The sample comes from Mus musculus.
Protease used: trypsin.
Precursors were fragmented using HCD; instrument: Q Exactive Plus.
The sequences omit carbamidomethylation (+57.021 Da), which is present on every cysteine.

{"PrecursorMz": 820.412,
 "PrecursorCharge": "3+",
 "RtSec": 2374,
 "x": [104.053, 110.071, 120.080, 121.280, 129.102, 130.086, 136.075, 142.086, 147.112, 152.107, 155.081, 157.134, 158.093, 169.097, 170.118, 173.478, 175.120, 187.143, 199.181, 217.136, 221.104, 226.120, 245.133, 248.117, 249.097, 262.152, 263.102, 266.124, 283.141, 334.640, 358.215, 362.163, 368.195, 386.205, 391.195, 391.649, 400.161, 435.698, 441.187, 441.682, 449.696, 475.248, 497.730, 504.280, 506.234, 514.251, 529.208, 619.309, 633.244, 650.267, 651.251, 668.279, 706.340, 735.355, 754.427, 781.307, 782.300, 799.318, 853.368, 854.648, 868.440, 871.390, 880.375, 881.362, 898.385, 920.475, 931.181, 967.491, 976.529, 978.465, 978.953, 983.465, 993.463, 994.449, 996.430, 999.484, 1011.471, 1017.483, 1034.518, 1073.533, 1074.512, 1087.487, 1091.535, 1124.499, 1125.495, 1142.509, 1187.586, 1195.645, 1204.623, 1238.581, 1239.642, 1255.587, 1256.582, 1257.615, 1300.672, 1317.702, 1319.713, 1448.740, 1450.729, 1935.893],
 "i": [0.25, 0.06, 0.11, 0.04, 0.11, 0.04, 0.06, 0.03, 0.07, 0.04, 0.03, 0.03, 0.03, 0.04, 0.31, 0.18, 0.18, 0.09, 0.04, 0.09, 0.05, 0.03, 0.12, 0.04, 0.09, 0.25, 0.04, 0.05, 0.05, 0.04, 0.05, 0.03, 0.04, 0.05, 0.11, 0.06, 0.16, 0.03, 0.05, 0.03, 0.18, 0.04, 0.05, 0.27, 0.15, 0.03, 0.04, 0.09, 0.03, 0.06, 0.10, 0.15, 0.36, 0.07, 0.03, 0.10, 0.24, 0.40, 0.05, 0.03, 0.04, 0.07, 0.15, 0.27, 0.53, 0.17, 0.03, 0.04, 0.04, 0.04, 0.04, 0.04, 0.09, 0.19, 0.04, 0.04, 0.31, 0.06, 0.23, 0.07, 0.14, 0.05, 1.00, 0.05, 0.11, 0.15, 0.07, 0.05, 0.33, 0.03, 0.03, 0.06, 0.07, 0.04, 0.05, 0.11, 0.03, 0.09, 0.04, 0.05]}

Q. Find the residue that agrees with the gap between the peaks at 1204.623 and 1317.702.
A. The peaks are 113.079 apart, matching leucine or isoleucine (L/I) with residue mass 113.084.

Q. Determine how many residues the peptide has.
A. 21 residues long.

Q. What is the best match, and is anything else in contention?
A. QHSNSNMVIMLIGNK[hydroxyisobutyryl]SDLESR
Match confidence: 90%

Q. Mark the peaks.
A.
104.05 imm. M
110.07 imm. H
158.09 y1-NH3
175.12 y1
217.14 int IM-CO
245.13 int IM
248.12 b2-H2O
249.10 b2-NH3
262.15 y2
266.12 b2
334.64 b6++
358.22 int IML
386.21 int GNK[hydroxyisobutyryl]
391.20 y3
391.65 b7-NH3++
400.16 b7++
441.19 b8-NH3++
449.70 b8++
497.73 b9-NH3++
504.28 y4
506.23 b9++
619.31 y5
650.27 b6-H2O
651.25 b6-NH3
668.28 b6
706.34 y6
781.31 b7-H2O
782.30 b7-NH3
799.32 b7
868.44 b15-H2O++
880.38 b8-H2O
881.36 b8-NH3
898.39 b8
920.48 y7
978.47 b17++
993.46 b9-H2O
994.45 b9-NH3
1011.47 b9
1017.48 y8-NH3
1034.52 y8
1073.53 y9-H2O
1074.51 y9-NH3
1091.54 y9
1124.50 b10-H2O
1125.50 b10-NH3
1142.51 b10
1187.59 y10-NH3
1204.62 y10
1238.58 b11-NH3
1255.59 b11
1256.58 b11 isotope
1300.67 y11-NH3
1317.70 y11
1448.74 y12

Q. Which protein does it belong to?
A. Ras-related protein Rab-2A (Rab2a, P53994), residues 106 to 126.

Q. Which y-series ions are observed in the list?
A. y1, y2, y3, y4, y5, y6, y7, y8, y9, y10, y11 and y12.

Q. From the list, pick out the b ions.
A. b2, b6, b7, b8, b9, b10, b11 and b17.